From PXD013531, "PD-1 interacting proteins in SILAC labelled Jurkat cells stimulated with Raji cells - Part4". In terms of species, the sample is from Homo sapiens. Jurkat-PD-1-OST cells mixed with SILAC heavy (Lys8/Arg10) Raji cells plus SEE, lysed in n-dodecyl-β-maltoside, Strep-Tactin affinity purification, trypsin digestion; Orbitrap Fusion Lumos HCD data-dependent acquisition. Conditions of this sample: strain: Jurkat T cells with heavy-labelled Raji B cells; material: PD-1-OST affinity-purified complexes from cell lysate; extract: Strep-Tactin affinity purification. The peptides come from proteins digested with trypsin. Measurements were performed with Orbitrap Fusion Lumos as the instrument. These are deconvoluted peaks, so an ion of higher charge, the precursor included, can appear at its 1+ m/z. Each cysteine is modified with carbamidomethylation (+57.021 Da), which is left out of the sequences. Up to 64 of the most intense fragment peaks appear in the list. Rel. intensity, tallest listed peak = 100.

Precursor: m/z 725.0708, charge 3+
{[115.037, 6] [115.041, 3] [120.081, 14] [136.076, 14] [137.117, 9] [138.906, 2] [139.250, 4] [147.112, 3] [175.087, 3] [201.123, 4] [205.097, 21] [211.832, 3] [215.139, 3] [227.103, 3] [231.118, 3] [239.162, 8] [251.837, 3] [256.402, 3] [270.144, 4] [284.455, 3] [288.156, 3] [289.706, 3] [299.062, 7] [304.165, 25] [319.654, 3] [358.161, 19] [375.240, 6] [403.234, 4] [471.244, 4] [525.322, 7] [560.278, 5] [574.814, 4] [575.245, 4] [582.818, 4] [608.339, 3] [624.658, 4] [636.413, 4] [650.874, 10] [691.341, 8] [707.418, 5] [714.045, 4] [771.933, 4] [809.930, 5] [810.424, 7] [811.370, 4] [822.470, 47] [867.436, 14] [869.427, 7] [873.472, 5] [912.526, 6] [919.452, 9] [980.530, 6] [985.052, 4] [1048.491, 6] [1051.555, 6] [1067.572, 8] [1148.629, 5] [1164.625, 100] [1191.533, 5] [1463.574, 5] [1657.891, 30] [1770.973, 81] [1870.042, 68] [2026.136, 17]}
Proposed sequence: FGVVLDEIK[Label:13C(6)15N(2)]PSSAPELQAVR[Label:13C(6)15N(4)] (prob. 0.99)
Modifications: a heavy SILAC label on K9 and a heavy SILAC label on R20; Elemental formula: C85[13C]12H159N19[15N]6O30; Theoretical neutral mass: 2172.1909 Da; Precursor error: -0.2 ppm; Intensity explained: 68%; Protein match: Coatomer subunit epsilon (COPE, O14579); Position in protein: 66-85; Taxon: Homo sapiens; Residues whose order the peaks leave open: S11-A13, P14-R20
Labelled peaks:
mz,ion
822.47,y7
1067.57,y10
1164.63,y11
582.82,y11^2+
650.87,y12^2+
707.42,y13^2+
771.93,y14^2+
1657.89,y15
1770.97,y16
1870.04,y17
985.05,y18^2+
2026.14,y19
205.10,b2
304.17,b3
403.23,b4
873.47,b8
375.24,a4
227.10,PE internal
358.16,LDE internal
471.24,LDEI internal
120.08,imm(F)